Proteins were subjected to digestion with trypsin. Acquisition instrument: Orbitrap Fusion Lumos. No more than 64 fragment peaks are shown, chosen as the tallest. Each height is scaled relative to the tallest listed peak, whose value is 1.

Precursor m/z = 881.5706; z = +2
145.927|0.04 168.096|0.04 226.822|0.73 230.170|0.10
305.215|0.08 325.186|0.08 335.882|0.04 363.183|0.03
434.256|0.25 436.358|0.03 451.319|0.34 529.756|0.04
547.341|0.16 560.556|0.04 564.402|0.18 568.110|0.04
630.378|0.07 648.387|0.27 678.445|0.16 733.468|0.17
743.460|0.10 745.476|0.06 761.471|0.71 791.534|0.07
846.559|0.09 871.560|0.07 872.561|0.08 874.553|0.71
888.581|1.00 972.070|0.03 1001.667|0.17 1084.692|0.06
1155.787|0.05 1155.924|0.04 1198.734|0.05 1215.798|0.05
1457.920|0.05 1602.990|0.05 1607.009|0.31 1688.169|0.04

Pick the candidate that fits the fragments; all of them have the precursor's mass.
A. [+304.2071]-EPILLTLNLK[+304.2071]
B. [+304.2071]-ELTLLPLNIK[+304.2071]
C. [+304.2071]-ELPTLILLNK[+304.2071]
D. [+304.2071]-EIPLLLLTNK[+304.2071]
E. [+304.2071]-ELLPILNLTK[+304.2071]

B, sequence [+304.2071]-ELTLLPLNIK[+304.2071].

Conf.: near certain
Labelled peaks: 451.319 is y1; 564.402 is y2; 678.445 is y3; 791.534 is y4; 888.581 is y5; 1001.667 is y6; 1215.798 is y8; 434.256 is b1; 547.341 is b2; 648.387 is b3; 761.471 is b4; 874.553 is b5; 1084.692 is b7; 1198.734 is b8; 871.560 is y5-NH3; 630.378 is b3-H2O; 743.460 is b4-H2O; 846.559 is a5; 872.561 is prec-H2O 2+; 325.186 is internal PLN; 305.215 is intact tag